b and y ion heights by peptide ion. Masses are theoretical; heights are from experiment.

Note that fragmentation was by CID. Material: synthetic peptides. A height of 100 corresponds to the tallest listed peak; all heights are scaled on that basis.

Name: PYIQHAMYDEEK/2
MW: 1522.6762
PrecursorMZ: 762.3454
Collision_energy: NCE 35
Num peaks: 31
261.12 26 b(2)
276.16 13 y(2)
355.68 6 b(6)(2+)
374.21 51 b(3)
405.20 19 y(3)
407.67 2 y(6)(2+)
421.20 3 b(7)(2+)
443.19 4 y(7)(2+)
502.27 47 b(4)
511.72 12 y(8)(2+)
520.22 15 y(4)
560.25 8 b(9)(2+)
575.75 11 y(9)(2+)
624.77 10 b(10)(2+)
632.29 33 y(10)(2+)
639.32 26 b(5)
683.29 22 y(5)
689.29 22 b(11)(2+)
710.36 53 b(6)
713.82 34 y(11)(2+)
814.33 51 y(6)
841.40 24 b(7)
885.37 67 y(7)
1004.47 24 b(8)
1022.42 100 y(8)
1119.49 58 b(9)
1150.48 35 y(9)
1248.54 52 b(10)
1263.57 41 y(10)
1377.58 18 b(11)
1426.63 2 y(11)

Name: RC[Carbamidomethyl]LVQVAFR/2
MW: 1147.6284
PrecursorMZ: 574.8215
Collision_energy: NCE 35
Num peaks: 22
175.12 28 y(1)
246.65 4 y(4)(2+)
265.15 2 b(4)(2+)
317.14 5 b(2)
322.19 9 y(2)
329.18 7 b(5)(2+)
378.71 12 b(6)(2+)
393.22 13 y(3)
414.23 8 b(7)(2+)
430.22 10 b(3)
487.77 4 b(8)(2+)
492.29 15 y(4)
496.77 2 y(8)(2+)
529.29 94 b(4)
620.35 22 y(5)
657.35 54 b(5)
719.42 39 y(6)
756.42 61 b(6)
827.46 100 b(7)
832.50 75 y(7)
974.52 84 b(8)
992.53 100 y(8)

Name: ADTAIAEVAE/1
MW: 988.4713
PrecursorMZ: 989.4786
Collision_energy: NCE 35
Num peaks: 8
472.24 4 b(5)
518.25 2 y(5)
543.28 5 b(6)
631.33 2 y(6)
672.32 20 b(7)
771.39 100 b(8)
803.41 1 y(8)
842.43 78 b(9)